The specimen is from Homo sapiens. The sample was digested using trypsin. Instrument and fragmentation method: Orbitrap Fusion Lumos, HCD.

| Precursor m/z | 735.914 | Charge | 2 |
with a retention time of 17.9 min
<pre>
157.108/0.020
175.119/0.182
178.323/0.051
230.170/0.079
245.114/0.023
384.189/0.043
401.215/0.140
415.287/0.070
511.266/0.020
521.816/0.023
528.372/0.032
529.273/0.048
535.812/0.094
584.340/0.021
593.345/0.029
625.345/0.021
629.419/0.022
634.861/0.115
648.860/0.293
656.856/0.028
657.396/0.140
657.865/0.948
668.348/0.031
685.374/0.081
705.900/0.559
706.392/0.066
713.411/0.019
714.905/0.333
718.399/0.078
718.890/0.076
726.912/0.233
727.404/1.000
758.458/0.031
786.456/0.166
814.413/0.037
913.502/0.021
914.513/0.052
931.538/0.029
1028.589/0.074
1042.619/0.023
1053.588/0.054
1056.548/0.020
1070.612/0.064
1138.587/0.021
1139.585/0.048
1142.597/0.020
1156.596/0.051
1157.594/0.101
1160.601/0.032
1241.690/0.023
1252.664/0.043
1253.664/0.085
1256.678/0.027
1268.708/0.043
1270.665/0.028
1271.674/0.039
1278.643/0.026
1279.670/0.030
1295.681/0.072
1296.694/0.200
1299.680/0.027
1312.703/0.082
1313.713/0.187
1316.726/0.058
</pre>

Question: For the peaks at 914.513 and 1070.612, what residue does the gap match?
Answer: The gap comes to 156.099. The residue that fits is arginine (R), residue mass 156.101.

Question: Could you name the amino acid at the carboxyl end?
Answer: R, arginine.

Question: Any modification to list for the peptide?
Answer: Yes, the peptide is modified: a TMT 6/10/11-plex tag on K2.

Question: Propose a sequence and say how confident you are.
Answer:
#1 GK(+229.16)LEEQRPER (secure)

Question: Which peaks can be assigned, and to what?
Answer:
157.108 y1-H2O
175.119 y1
230.170 intact tag
384.189 y3-NH3
401.215 y3
415.287 b2
511.266 internal EQRP
528.372 b3
535.812 b7^2
584.340 b8^2
648.860 b9^2
668.348 y5-NH3
685.374 y5
726.912 prec-H2O^2
727.404 prec-NH3^2
758.458 a5
786.456 b5
814.413 y6
914.513 b6
1042.619 a7
1053.588 b7-NH3
1056.548 y8
1070.612 b7
1268.708 a9
1279.670 b9-NH3
1296.694 b9